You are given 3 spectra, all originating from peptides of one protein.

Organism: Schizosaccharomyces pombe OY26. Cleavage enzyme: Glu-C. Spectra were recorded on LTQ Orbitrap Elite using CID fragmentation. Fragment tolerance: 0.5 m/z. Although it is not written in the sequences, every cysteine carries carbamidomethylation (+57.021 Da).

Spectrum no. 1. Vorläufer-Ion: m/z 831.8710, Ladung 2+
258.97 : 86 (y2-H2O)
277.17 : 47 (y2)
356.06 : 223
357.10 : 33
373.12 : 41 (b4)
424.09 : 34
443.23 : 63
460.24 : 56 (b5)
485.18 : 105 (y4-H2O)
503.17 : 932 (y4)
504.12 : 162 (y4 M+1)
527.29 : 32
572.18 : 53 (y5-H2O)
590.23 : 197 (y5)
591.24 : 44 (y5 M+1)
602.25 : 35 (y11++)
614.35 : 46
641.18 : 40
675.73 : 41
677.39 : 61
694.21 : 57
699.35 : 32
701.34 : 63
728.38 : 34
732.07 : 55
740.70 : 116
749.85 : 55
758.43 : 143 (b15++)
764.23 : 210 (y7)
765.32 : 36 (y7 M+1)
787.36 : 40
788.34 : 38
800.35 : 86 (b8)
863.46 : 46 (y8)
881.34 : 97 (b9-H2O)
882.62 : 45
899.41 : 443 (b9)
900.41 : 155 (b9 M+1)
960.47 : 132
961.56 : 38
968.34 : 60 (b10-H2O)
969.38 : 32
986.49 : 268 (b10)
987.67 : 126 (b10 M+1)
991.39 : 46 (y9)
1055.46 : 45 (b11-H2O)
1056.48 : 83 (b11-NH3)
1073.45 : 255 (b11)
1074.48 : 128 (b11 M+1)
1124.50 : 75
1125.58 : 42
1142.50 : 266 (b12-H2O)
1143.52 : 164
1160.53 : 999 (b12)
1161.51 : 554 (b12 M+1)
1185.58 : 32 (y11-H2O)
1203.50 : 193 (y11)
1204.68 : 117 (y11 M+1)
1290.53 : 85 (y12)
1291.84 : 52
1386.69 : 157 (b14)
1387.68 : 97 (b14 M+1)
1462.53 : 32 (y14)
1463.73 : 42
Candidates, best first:
* SLGDSPDKVSSSPEEE, 99%

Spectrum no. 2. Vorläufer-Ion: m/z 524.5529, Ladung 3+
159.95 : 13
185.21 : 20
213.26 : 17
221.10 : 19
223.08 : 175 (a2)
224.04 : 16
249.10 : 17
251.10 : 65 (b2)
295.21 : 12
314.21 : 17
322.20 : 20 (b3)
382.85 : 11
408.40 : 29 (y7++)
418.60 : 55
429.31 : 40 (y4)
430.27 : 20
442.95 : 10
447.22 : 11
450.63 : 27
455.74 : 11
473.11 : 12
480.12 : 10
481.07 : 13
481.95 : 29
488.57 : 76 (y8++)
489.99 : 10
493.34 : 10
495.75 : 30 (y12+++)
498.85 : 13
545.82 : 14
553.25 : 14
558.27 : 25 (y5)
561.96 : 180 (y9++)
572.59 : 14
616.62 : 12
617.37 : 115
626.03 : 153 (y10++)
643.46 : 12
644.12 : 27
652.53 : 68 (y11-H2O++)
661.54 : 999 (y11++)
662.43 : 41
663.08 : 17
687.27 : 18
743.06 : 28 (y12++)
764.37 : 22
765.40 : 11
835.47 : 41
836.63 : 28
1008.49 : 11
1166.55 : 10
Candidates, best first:
* SYAQFCKEEDASH, 99%

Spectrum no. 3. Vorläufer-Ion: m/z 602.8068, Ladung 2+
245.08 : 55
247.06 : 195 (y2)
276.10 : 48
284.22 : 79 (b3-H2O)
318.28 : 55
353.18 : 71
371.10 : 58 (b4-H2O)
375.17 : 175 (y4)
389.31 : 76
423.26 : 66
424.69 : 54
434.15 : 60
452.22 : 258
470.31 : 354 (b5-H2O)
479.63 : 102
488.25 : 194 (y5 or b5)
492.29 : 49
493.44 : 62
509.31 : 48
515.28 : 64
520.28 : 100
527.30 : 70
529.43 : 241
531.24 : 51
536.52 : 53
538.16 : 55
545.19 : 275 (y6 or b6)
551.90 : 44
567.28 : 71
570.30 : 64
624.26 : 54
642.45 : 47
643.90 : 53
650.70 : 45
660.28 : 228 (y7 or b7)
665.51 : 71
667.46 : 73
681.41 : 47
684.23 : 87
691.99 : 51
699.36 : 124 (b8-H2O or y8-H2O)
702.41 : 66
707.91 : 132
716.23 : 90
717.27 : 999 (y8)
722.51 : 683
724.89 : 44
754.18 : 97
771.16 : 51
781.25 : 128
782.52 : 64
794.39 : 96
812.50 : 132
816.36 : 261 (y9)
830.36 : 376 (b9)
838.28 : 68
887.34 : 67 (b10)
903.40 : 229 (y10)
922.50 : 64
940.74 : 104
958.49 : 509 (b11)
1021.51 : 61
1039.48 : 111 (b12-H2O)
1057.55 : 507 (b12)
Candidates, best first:
* TTVSVGDGIGAVE, 99%

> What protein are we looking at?
Putative glycine cleavage system H protein, mitochondrial (gcv3, Q9HDV9).

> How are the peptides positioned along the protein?
TTVSVGDGIGAVE (86-98), SLGDSPDKVSSSPEEE (120-135), SYAQFCKEEDASH (157-169).

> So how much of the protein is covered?
Residue count: 42 covered of 169 total (25%).